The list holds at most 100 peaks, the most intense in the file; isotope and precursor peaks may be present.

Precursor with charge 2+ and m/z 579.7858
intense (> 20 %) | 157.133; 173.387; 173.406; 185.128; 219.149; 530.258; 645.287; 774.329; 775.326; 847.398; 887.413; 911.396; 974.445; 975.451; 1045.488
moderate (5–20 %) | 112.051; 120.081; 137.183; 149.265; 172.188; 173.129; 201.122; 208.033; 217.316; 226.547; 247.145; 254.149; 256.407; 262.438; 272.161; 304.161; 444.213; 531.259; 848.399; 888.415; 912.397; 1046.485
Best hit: IASIEDPEER
Match confidence: near certain, 99%
Chemical formula: C48H79N13O20
Calculated mass: 1157.5564 Da
Precursor mass error: +0.5 ppm
Explained intensity: 69%
Source protein: Methylmalonyl-CoA carboxyltransferase 12S subunit (FEAC_22110, A0A0D8FUT2)
Residues: 434-443
Residues the ladder does not order: P7-E8, E9-R10
Interpreted peaks: 157.133: a2, 173.129: internal-SI-CO, 185.128: b2, 201.122: internal-SI, 254.149: b3-H2O, 272.161: b3, 304.161: y2, 444.213: y7²⁺, 530.258: y4, 531.259: y4+i, 645.287: y5, 774.329: y6, 775.326: y6+i, 887.413: y7, 888.415: y7+i, 974.445: y8, 975.451: y8+i, 1045.488: y9, 1046.485: y9+i

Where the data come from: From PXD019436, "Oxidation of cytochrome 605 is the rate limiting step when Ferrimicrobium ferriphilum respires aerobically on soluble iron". The sample originates from Ferrimicrobium acidiphilum DSM 19497. Sample conditions: run type: fraction series; strain: DSM 19497; material: cells; fraction: basic reverse phase fraction 12. Digested with trypsin. MS2 spectra: HCD, acquired on Orbitrap Fusion.